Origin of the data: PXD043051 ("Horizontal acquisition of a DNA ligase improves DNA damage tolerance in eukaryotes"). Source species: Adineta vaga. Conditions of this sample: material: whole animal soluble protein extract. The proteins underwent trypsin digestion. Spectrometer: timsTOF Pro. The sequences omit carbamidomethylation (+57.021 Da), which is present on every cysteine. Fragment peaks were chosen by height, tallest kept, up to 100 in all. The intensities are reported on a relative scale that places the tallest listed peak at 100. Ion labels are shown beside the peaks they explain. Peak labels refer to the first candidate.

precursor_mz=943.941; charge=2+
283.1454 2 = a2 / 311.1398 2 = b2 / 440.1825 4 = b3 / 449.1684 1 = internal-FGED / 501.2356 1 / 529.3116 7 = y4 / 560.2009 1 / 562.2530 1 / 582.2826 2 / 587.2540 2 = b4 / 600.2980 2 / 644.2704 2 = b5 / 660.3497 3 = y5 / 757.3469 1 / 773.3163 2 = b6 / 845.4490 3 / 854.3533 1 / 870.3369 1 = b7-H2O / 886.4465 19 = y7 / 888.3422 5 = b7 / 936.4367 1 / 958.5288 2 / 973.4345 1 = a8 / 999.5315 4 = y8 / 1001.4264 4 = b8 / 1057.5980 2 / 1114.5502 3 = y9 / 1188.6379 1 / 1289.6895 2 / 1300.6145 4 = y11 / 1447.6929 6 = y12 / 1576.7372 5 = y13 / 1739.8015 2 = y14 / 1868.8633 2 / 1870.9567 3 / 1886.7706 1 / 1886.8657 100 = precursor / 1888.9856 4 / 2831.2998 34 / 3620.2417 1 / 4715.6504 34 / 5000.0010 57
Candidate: FYEFGEDIPEMPERK
Probability correct: 0.99
Not ruled out: none
Explained intensity: 53% | Bond coverage: 10 of 14 | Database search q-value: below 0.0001 | Residues whose order the peaks leave open: P9-E10, P12-K15